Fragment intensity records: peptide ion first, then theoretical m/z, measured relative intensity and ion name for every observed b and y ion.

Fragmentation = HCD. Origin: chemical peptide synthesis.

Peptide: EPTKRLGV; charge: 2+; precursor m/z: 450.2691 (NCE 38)
(118.086, 10) y1
(175.108, 13) y2
(227.103, 1) b2
(286.698, 2) y5++
(288.192, 3) y3
(337.221, 7) y6++
(385.748, 20) y7++
(391.730, 60) b7++
(444.293, 52) y4
(572.388, 49) y5
(673.436, 100) y6
(770.488, 9) y7
(782.452, 15) b7

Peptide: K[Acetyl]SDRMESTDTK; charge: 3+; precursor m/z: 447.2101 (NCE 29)
(147.113, 28) y1
(248.160, 87) y2
(258.145, 3) b2
(265.140, 8) b4++
(330.660, 2) b5++
(363.187, 1) y3
(395.182, 15) b6++
(438.698, 10) b7++
(484.229, 5) y8++
(529.273, 7) b4
(541.743, 19) y9++
(546.735, 17) b9++
(551.267, 12) y5
(585.259, 100) y10++
(660.313, 9) b5
(680.310, 5) y6
(789.356, 21) b6
(876.388, 8) b7
(1092.463, 4) b9

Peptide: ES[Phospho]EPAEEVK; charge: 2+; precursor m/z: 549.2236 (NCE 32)
(147.113, 18) y1
(246.181, 22) y2
(297.048, 2) b2
(336.682, 84) y6++
(375.224, 12) y3
(504.266, 18) y4
(575.304, 22) y5
(672.356, 100) y6
(801.399, 4) y7

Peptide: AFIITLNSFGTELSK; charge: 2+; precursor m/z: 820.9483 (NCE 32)
(147.113, 4) y1
(219.113, 100) b2
(234.145, 14) y2
(332.197, 79) b3
(347.229, 10) y3
(445.281, 9) b4
(476.271, 10) y4
(546.329, 9) b5
(548.288, 2) y10++
(577.319, 8) y5
(634.341, 27) y6
(659.413, 1) b6
(781.409, 19) y7
(868.441, 25) y8
(982.484, 49) y9
(1095.568, 31) y10
(1196.616, 65) y11
(1309.700, 30) y12
(1422.784, 5) y13

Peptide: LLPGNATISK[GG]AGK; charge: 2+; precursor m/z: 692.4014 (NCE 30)
(147.113, 1) y1
(204.134, 2) y2
(227.175, 4) b2
(275.171, 3) y3
(517.309, 2) y4
(579.317, 100) y11++
(604.341, 9) y5
(635.859, 4) y12++
(717.425, 6) y6
(818.473, 11) y7
(889.510, 5) y8
(1003.553, 4) y9
(1060.575, 7) y10
(1157.627, 15) y11